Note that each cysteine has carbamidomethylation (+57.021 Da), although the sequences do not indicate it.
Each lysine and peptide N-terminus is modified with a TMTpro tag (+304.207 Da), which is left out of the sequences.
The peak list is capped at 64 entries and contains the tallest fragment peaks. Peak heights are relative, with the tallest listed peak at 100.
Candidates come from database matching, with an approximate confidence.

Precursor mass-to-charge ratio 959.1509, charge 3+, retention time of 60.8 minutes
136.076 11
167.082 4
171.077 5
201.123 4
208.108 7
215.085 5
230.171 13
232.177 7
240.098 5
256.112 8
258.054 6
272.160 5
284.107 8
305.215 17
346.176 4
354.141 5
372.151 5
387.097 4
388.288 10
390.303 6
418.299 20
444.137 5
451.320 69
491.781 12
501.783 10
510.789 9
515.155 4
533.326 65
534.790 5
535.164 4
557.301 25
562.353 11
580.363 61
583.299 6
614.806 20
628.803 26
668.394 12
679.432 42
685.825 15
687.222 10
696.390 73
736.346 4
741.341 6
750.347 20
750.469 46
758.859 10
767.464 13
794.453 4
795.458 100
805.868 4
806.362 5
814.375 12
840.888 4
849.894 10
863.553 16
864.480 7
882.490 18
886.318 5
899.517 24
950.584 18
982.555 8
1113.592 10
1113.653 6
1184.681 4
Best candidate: LDYVSM[+15.9949]MCNEQAYSLAVEK, tentative; alternatively LDYVSMM[+15.9949]CNEQAYSLAVEK, tentative
Same sequence; the site is what is uncertain.
Matched peaks for the first candidate: {"imm Y": 136.08, "int SL": 201.12, "int SLA": 272.16, "cleaved tag": 305.22, "int NEQ-H2O": 354.14, "int NEQ": 372.15, "a1": 390.30, "b1": 418.30, "y1": 451.32, "b2": 533.33, "int MCNE": 535.16, "y2-H2O": 562.35, "y2": 580.36, "a3": 668.39, "y3": 679.43, "b3": 696.39, "y4": 750.47, "a4": 767.46, "b4": 795.46, "y5": 863.55, "b5-H2O": 864.48, "b5": 882.49, "y6": 950.58, "y7": 1113.65, "y8": 1184.68}

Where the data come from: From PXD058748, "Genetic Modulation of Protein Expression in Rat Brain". Biological source: Rattus norvegicus. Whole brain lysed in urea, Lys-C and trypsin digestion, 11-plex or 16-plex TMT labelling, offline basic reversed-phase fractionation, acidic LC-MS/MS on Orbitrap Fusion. Sample details: material: whole brain. Peptides were produced with trypsin as the protease. Acquisition: HCD on Orbitrap Fusion.